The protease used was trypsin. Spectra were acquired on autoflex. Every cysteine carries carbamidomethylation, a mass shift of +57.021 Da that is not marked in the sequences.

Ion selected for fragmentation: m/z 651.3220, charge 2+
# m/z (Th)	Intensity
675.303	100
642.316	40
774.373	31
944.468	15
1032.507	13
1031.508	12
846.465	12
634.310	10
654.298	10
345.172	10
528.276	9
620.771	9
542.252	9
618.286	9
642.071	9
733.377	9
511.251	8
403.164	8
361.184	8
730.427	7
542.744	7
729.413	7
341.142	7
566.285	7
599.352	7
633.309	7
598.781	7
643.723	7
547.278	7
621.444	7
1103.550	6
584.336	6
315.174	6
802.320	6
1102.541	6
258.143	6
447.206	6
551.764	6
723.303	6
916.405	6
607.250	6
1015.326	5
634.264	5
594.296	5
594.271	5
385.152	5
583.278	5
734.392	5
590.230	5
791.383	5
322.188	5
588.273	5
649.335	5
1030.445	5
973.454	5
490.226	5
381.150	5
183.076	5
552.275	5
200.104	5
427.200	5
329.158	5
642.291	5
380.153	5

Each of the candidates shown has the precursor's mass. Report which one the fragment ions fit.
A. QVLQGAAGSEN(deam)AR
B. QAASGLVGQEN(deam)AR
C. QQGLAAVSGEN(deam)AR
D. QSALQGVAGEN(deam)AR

Final answer: B, QAASGLVGQEN(deam)AR. Looking at matched b and y ions, we get 2 for A, 10 for B, 2 for C and 5 for D.

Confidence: 0.90
Interpreted peaks: b2-NH3 = 183.08; b2 = 200.10; int SGL = 258.14; y6-H2O++ = 329.16; b4-NH3 = 341.14; y3 = 361.18; y4 = 490.23; b6-NH3 = 511.25; b6 = 528.28; y5 = 618.29; p-H2O++ = 642.32; y6 = 675.30; y7 = 774.37; y9 = 944.47; y10 = 1031.51; y10 iso1 = 1032.51; y11 = 1102.54; y11 iso1 = 1103.55